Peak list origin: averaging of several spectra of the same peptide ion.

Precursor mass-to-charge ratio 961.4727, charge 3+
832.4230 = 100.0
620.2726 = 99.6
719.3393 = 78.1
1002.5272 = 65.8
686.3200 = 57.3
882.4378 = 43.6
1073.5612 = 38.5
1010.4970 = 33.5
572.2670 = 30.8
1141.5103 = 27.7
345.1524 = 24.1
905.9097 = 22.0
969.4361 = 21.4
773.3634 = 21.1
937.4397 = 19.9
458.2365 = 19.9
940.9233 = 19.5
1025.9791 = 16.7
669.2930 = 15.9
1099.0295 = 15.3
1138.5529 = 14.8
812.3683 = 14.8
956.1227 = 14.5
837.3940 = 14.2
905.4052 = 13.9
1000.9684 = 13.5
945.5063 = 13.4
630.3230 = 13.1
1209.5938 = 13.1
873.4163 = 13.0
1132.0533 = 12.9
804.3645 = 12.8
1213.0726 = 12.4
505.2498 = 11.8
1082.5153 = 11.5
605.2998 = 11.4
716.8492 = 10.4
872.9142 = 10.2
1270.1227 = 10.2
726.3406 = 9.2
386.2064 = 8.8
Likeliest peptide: C(cam)AILGGNPVQQAQNN(deam)GWAGILVN(deam)GC(cam)IR
Certainty: fairly high, 90%
Competing matches: C(cam)AILGGNPVQQAQN(deam)NGWAGILVN(deam)GC(cam)IR (very low, 5%)
The doubt is over which residue is modified.
Modifications: carbamidomethylation on C1, deamidation on N15, deamidation on N23 and carbamidomethylation on C25; Formula: C122H196N38O39S2; Matched intensity: 72%; Residues whose order the peaks leave open: C1-I3, G5-N7, P8-V9, N14-G16, G24-R27
Peak labels under the best match: y4 (505.2498); y5 (620.2726); y6 (719.3393); y7 (832.4230); y8 (945.5063); y9 (1002.5272); y10 (1073.5612); y11 2+ (630.3230); y14 2+ (773.3634); y15 2+ (837.3940); y16 2+ (872.9142); y18 2+ (1000.9684); y20 2+ (1099.0295); y23 2+ (1213.0726); b3 (345.1524); b4 (458.2365); b7 (686.3200); b9 (882.4378); b10 (1010.4970); b11 (1138.5529); b12 (1209.5938); b7-NH3 (669.2930); y16 2+ 13C (873.4163)

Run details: Source species: Zea mays. The peptide ions were fragmented by CID.